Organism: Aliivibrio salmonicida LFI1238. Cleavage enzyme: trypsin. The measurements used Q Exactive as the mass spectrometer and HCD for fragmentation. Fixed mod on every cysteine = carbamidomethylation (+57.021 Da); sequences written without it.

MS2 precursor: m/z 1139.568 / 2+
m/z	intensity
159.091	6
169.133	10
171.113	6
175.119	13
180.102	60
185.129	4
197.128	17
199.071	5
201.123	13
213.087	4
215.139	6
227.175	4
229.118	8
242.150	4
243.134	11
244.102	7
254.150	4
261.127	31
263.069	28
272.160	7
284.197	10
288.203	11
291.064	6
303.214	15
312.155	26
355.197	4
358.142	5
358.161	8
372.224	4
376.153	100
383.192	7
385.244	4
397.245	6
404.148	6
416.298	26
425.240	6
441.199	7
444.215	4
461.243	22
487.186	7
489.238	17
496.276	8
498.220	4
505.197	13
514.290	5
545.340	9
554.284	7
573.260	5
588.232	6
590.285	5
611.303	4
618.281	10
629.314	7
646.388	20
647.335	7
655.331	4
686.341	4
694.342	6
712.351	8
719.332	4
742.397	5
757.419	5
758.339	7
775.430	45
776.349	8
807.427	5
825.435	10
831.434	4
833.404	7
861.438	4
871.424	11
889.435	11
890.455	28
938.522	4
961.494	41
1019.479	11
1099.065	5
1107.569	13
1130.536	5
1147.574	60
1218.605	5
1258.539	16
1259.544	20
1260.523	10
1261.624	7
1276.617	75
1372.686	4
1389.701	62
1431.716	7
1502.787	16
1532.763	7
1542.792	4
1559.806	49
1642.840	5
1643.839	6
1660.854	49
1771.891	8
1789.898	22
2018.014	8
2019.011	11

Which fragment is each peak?
  376.153 b3
  1276.617 y10
  1389.701 y11
  1147.574 y9
  1559.806 y13
  1660.854 y14
  775.430 y6
  961.494 y8
  261.127 b2
  890.455 y7
  263.069 int(M[+15.9949]D)
  416.298 y3
  312.155 b3-CH4SO
  1789.898 y15
  461.243 a4
  646.388 y5
  197.128 b2-CH4SO
  489.238 b4
  1502.787 y12
  303.214 y2
  1107.569 parent-CH4SO++
  201.123 int(DL-CO)
  505.197 int(M[+15.9949]DLE)
  243.134 int(LE)
  2019.011 y17 isotope
  871.424 b8-H2O
  889.435 b8
  284.197 int(GLI)
  618.281 b5
  825.435 b8-CH4SO
  545.340 y4
  229.118 int(DL)
  776.349 b7
  712.351 b7-CH4SO
  358.161 int(DLE)
  1771.891 y15-H2O
  2018.014 y17
  758.339 b7-H2O
  272.160 int(TGL)
  554.284 b5-CH4SO
  1643.839 y14-NH3
  159.091 Imm-W
  171.113 int(GL)
  425.240 b4-CH4SO
  215.139 int(LE-CO)
  358.142 b3-H2O
  757.419 y6-H2O
  590.285 a5
  1642.840 y14-H2O
  861.438 a8
  1542.792 y13-NH3
  254.150 int(TGL-H2O)
  1372.686 y11-NH3
  655.331 b6-CH4SO
  227.175 int(LI)
  385.244 int(TGLI)
  719.332 b6
  938.522 b9-CH4SO

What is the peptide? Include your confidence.
LM[+15.9949]DLETGLIEWADETEIRK
Conf.: near certain, 99%
Close rivals: none close

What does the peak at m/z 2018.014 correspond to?
The ion y17 gives the peak at m/z 2018.014; it corresponds to the last 17 residues (DLETGLIEWADETEIRK), charge 1+.